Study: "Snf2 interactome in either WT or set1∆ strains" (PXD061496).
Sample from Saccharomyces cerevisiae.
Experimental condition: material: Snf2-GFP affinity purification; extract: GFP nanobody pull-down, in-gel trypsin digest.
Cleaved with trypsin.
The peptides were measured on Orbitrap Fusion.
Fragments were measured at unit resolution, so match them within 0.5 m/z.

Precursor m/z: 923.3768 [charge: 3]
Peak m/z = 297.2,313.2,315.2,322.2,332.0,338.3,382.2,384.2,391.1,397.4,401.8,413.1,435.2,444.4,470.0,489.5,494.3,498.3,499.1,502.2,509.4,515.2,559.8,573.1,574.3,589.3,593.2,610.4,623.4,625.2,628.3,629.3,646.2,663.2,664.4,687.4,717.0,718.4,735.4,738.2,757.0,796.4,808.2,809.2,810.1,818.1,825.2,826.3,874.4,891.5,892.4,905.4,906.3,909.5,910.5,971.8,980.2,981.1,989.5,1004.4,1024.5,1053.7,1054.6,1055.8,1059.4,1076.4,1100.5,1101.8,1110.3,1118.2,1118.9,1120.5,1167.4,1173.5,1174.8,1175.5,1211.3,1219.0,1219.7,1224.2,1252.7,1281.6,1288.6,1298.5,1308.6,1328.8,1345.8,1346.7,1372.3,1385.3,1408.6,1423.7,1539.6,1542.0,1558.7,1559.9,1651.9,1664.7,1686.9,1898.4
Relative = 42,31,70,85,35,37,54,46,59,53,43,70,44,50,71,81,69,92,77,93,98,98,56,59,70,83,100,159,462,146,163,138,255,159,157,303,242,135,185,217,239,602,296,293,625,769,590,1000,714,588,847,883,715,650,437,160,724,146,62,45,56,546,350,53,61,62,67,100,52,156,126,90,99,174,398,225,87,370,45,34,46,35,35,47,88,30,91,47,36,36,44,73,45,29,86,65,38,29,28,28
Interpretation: SSSASNEFVPNTSDNNNN(deam)SNNHNM(ox)R
Probability correct: 0.35
Other contenders: SSSASNEFVPNTSDNNNNSN(deam)NHNM(ox)R (0.35); SSSASNEFVPNTSDNNN(deam)NSNNHNM(ox)R (0.15); SSSASNEFVPNTSDNNNNSNNHN(deam)M(ox)R (0.05)
The fragments leave the site open.
Protein match: SWI/SNF chromatin-remodeling complex subunit SWI1 (SWI1, P09547) | Residues: 267-291 | Neutral mass: 2767.109 Da
Peak annotations (top candidate):
315.2	b4-H2O
322.2	y2
502.2	y8²⁺
573.1	y4
646.2	b7-NH3 or b13-H2O²⁺
663.2	b7
687.4	y5
825.2	y14²⁺
826.3	b16²⁺
874.4	b17-H2O²⁺
891.5	b9-H2O
892.4	b9-NH3
909.5	b9
910.5	b9 M+1
980.2	y17²⁺
989.5	b10-NH3
1053.7	y18²⁺
1100.5	y9-NH3
1118.2	y19²⁺
1120.5	b11
1167.4	b22²⁺
1174.8	y20²⁺
1224.2	b23²⁺
1308.6	b13
1345.8	y11
1346.7	y11 M+1
1423.7	b14
1651.9	b16